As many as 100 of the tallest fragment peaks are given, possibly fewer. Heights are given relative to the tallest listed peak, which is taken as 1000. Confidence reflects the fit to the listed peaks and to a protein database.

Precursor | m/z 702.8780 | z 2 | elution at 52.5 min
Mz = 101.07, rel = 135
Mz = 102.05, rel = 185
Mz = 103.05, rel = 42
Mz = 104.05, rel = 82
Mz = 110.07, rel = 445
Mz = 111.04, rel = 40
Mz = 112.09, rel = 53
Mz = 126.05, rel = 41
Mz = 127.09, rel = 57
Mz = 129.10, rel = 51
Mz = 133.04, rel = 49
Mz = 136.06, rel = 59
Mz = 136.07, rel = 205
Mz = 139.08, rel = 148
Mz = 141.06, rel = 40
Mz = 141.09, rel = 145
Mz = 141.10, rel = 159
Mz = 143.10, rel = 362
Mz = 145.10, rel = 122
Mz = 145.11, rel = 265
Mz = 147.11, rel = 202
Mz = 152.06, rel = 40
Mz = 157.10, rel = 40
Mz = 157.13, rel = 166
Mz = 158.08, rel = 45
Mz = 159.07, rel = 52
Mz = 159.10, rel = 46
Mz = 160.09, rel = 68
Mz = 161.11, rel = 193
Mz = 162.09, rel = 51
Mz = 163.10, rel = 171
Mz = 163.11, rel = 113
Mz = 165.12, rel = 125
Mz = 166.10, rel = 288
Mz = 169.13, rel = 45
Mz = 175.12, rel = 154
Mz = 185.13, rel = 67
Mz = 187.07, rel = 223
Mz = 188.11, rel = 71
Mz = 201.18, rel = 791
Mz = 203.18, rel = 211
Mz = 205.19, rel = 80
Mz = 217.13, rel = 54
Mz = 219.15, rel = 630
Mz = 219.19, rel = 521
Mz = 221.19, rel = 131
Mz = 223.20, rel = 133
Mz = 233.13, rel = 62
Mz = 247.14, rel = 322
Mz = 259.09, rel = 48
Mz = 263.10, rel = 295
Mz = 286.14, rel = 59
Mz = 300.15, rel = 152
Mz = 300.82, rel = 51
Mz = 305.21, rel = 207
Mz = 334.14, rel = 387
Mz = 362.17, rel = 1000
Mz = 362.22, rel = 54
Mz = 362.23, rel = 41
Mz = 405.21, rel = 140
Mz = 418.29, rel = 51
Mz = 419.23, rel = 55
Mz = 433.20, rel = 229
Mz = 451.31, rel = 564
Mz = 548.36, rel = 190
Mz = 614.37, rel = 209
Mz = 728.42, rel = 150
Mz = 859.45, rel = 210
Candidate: VFDAIMNYK[iTRAQ8plex], very high, 99%
Modifications: an iTRAQ 8-plex tag on K9; Molecular formula: C58[13C]7H101N14[15N]O17S; Theoretical neutral mass: 1403.7426 Da; Cleavages seen: 7 of 8; Neutral mass: 1403.741 Da; Stretches of unproven order: V1-F2
Labelled peaks: 362.17 = b3, 219.15 = a2, 451.31 = y1, 334.14 = internal-FDA, 247.14 = b2, 433.20 = b4, 859.45 = y4, 614.37 = y2, 136.07 = imm. Y, 300.15 = internal-DAI, 728.42 = y3, 405.21 = a4, 104.05 = imm. M

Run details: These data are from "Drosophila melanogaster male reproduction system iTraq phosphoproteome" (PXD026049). Sample: Drosophila melanogaster. Recorded for this sample: material: male reproductive system (testis, accessory gland, ejaculatory duct, ejaculatory bulb); extract: TiO2 phosphopeptide enrichment; mixed conditions: Wolbachia wMel-infected and uninfected males, 3 replicates each. Proteolytic enzyme: trypsin. Instrument used: Q Exactive HF. Fragmentation used: HCD.